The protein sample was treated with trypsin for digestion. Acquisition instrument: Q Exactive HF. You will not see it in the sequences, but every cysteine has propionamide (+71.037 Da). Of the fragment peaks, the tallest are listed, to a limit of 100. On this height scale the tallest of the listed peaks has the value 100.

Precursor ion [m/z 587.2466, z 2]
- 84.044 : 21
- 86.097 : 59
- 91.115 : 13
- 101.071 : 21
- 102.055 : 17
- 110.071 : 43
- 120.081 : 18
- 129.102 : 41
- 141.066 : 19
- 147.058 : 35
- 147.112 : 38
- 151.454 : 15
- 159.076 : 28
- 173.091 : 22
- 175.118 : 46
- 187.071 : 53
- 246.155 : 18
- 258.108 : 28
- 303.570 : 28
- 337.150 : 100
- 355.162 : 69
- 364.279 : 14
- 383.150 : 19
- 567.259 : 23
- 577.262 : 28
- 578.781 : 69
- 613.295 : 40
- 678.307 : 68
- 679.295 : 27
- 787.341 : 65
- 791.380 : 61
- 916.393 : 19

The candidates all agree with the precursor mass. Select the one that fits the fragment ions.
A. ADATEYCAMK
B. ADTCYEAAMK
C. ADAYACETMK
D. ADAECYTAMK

Selected: D, ADAECYTAMK. Compare the matched b and y ions: 4 for A, 2 for B, 4 for C and 6 for D.

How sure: very strong, 99%
Matched peaks:
- 84.04: immonium E-H2O
- 102.06: immonium E
- 129.10: y1-H2O
- 147.11: y1
- 159.08: a2
- 187.07: b2
- 258.11: b3
- 613.30: y5
- 787.34: y6
- 916.39: y7